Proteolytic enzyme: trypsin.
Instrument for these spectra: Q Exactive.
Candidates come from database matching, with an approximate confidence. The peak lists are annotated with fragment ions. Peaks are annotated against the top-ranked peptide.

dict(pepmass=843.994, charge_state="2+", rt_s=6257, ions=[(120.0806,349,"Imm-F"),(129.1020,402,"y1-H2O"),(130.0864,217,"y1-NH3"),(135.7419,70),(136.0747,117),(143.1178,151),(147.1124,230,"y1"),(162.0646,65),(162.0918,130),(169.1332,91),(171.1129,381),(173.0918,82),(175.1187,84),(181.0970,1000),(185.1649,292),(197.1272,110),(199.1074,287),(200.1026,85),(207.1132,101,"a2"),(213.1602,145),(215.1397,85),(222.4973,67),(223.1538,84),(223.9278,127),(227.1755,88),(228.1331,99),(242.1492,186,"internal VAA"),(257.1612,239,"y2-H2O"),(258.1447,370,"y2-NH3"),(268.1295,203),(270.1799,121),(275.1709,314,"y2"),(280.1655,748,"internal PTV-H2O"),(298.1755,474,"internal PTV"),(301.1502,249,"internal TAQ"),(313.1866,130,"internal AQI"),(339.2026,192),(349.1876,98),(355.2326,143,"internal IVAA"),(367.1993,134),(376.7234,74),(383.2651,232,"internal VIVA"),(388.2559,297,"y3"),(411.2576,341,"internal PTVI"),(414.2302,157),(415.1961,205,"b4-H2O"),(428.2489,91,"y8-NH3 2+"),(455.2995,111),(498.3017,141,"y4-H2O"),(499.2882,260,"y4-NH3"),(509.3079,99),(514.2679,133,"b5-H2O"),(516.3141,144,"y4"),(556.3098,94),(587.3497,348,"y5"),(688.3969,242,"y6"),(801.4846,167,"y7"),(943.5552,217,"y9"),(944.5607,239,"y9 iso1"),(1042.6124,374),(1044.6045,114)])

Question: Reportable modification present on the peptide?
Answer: No, nothing to report.

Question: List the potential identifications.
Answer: FSPTVIVAAITAQIQK (0.99)